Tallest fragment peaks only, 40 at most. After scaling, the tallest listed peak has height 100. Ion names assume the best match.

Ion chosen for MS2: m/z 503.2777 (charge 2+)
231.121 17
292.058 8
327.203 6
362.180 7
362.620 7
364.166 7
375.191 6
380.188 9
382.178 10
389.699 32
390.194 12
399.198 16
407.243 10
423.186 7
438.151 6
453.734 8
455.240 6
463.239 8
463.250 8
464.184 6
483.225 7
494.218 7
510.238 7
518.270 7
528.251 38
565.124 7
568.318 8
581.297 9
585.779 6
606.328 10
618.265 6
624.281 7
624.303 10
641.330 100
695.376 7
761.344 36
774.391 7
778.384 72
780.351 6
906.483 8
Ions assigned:
362.180	HLE-H2O internal
380.188	HLE internal
382.178	y3-NH3
389.699	y6++
510.238	y4-H2O
528.251	y4
624.303	y5-NH3
641.330	y5
778.384	y6
906.483	y7
Sequence: VKHLESHR
Conf.: 99%
Lower-ranked matches: n/a
Chemical formula: C43H72N16O12
Calculated monoisotopic mass: 1004.5516 Da
Error: -10.6 ppm
Matched intensity: 52%
Bond coverage: 4 of 7
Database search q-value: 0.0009
Measured neutral mass: 1004.541 Da
Cleavage: one end was not made by the enzyme

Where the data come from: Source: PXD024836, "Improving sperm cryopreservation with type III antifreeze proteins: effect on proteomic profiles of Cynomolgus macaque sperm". Proteolysis: trypsin. Analysis was carried out on timsTOF Pro.